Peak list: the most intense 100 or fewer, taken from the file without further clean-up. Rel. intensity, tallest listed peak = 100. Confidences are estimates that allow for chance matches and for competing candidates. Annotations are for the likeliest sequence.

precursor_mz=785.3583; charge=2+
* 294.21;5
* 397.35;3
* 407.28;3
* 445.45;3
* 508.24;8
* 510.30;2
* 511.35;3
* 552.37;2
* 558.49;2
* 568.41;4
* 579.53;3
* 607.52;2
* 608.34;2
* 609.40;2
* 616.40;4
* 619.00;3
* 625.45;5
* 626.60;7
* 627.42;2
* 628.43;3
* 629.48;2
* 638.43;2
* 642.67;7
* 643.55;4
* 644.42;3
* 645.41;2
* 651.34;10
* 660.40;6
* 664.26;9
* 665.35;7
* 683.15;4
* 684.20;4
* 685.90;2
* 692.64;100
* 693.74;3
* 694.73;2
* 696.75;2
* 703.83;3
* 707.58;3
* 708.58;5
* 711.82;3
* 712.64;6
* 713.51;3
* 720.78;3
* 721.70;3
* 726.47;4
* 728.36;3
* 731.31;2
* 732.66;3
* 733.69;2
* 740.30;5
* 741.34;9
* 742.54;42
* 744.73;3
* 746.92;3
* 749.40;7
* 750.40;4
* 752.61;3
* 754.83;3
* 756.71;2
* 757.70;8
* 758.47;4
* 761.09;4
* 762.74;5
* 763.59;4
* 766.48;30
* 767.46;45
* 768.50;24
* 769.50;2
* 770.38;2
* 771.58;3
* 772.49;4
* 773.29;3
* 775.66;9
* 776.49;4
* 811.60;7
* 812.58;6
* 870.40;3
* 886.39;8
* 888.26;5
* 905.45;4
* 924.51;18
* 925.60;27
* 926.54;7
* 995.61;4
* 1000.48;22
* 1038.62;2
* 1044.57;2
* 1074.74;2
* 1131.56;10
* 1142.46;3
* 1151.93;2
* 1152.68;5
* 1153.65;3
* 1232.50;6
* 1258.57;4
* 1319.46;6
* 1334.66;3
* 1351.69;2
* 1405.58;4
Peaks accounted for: y8 at 1000.48; y9 at 1131.56; y11-H2O^2 at 651.34; y4 at 508.24; y7 at 886.39; y10 at 1232.50; y2 at 294.21; y6 at 726.47; b12-H2O at 1405.58; y3 at 407.28
Best hit: YSSTMNC[Carbamidomethyl]FATIFK, 0.90
Elemental formula: C70H104N16O21S2
Monoisotopic mass: 1568.7003 Da
Matched intensity: 12%
Protein: Tricarboxylate transport protein (CTP1, P38152)
Position in protein: 250-262
Taxon: Saccharomyces cerevisiae
Precursor neutral mass: 1568.702 Da
Residues the ladder does not order: Y1-S3, F8-A9, F12-K13

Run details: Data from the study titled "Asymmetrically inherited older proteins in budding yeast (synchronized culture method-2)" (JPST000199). Organism: Saccharomyces cerevisiae. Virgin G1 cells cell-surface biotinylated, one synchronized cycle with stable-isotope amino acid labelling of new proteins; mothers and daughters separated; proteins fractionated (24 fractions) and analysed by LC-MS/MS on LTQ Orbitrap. Experimental condition: run type: fraction series; material: daughter cells; time: one synchronized cell cycle from virgin G1 cells; fraction: 22. Protease: trypsin. The data come from LTQ Orbitrap. Fragment masses are of low resolution, good to about 0.5 m/z.